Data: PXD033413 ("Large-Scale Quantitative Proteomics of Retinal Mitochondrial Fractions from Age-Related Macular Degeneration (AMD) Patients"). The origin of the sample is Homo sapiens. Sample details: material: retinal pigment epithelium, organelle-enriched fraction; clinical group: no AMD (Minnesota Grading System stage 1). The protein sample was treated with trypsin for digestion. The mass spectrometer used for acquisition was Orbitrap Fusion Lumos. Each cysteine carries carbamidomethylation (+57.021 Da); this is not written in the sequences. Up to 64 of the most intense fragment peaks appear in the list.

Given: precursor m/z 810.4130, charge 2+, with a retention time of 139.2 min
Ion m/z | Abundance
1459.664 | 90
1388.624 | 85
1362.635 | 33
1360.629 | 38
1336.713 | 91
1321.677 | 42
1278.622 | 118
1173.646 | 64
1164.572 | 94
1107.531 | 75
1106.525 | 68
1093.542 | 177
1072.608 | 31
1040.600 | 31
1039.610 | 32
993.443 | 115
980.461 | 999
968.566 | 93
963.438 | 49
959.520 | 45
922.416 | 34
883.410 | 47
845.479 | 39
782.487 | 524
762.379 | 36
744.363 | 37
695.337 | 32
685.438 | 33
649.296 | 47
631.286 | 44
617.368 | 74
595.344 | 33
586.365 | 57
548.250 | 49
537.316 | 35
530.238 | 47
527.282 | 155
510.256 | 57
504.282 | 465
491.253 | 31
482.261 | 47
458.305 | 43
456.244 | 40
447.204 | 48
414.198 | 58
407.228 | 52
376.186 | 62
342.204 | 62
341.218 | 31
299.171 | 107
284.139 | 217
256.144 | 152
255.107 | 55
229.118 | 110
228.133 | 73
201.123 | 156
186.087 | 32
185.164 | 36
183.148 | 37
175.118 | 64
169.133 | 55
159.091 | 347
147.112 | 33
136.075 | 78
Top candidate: DLLNALPNMFTNTR (confidence 0.99)
Mods: none
Intensity explained: 37%
Backbone bonds with an ion: 8 of 13
Protein: Protein transport protein Sec24B (SEC24B, O95487)
Location: 771-784
Taxon: Homo sapiens
Observed mass: 1618.811 Da
Residues the ladder does not order: D1-L2, N8-F10, T11-T13
Peak labels:
175.118: y1
201.123: a2
229.118: b2
299.171: LNA internal
341.218: LLN internal
342.204: b3
456.244: b4
491.253: y4
510.256: b5-NH3
527.282: b5
883.410: y7
963.438: y8-NH3
980.461: y8
1093.542: y9
1164.572: y10
1278.622: y11